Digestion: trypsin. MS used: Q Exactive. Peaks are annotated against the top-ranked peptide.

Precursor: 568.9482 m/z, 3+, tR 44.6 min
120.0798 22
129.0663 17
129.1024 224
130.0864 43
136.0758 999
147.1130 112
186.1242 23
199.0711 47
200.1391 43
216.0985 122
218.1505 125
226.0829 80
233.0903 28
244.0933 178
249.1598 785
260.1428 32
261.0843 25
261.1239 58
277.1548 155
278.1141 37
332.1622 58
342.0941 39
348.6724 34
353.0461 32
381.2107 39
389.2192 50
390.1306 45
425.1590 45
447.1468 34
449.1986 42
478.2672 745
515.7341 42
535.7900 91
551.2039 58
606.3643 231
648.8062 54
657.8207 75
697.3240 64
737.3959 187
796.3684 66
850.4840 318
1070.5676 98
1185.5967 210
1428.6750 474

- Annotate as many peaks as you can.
  147.1130 (y(1)), 218.1505 (y(2)), 381.2107 (y(3)), 478.2672 (y(4)), 606.3643 (y(5)), 737.3959 (y(6)), 850.4840 (y(7)), 1070.5676 (y(9)), 535.7900 (y(9) 2+), 1185.5967 (y(10)), 657.8207 (y(11) 2+), 1428.6750 (y(12)), 796.3684 (y(13) 2+), 277.1548 (b(2)), 129.1024 (y(1)-H2O), 130.0864 (y(1)-NH3), 200.1391 (y(2)-H2O), 648.8062 (y(11)-H2O 2+), 249.1598 (a(2)), 216.0985 (int(NE-CO)), 226.0829 (int(NE-H2O)), 244.0933 (int(NE)), 260.1428 (int(MK)), 261.1239 (int(PY)), 278.1141 (int(YN)), 332.1622 (int(PYA)), 389.2192 (int(KPY)), 136.0758 (immonium Y)

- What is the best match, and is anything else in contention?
  LYNEN(deam)GYLMKPYAK (confident, 99%)

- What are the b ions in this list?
  b2.

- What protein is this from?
  Signal peptidase complex subunit 2 (SPC25, Q9NFA0), residues 148 to 161.

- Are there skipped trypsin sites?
  No.

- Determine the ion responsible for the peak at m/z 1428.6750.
  m/z 1428.6750 represents y(12), namely the last 12 residues (NENGYLMKPYAK), charge 1+.